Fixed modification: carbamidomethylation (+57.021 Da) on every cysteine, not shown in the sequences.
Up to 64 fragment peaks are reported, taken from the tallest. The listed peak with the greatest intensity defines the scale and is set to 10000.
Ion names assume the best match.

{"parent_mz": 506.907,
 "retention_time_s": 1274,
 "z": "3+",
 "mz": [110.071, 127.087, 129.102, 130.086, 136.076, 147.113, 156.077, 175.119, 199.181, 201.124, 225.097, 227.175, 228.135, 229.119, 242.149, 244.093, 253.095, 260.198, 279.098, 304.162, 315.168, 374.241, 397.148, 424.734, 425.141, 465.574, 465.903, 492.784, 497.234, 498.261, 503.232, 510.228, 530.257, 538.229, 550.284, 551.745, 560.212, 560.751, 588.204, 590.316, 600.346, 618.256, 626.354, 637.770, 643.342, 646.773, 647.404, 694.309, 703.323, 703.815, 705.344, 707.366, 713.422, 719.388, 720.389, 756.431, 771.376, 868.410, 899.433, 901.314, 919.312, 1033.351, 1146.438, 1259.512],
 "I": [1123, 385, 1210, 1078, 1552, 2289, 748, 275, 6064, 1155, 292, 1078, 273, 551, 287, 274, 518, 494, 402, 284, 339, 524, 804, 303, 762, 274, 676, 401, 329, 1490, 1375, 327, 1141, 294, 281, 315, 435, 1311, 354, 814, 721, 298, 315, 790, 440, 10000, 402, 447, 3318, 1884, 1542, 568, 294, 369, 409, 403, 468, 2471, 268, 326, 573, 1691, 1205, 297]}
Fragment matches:
147.113 y(1) +K
260.198 y(2) +I
374.241 y(3) +N
590.316 y(5) +SE
705.344 y(6) +D
868.410 y(7) +Y
503.232 y(8) 2+ +H
560.751 y(9) 2+ +D
618.256 y(10) 2+ +D
646.773 y(11) 2+ +G
703.323 y(12) 2+ +I
227.175 b(2) +LI
1259.512 b(11)
129.102 y(1)-H2O
130.086 y(1)-NH3
551.745 y(9)-H2O 2+
637.770 y(11)-H2O 2+
694.309 y(12)-H2O 2+
199.181 a(2)
225.097 internal DH-CO
228.135 internal NI
244.093 internal EN
253.095 internal DH
279.098 internal YD
425.141 internal GDDH
110.071 imm. H
136.076 imm. Y
Candidate sequences:
- LIGDDHYDSENIK 99%
Formula: C65H99N17O25 | Explained intensity: 66% | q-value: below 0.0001 | Protein: Spectrin alpha chain, erythrocytic 1 (SPTA1, P02549) | Residues: 542-554 | Species: Homo sapiens | Observed mass: 1517.699 Da | Order not fixed by the main ion series: S9-E10

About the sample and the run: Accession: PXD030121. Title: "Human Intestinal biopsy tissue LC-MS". Organism: Homo sapiens. Sample details: material: colon biopsy tissue; clinical group: severe ulcerative colitis; treatment: none (no infliximab history). Proteins were subjected to digestion with trypsin. The instrument in this experiment was Orbitrap Exploris 480; ions were fragmented by HCD.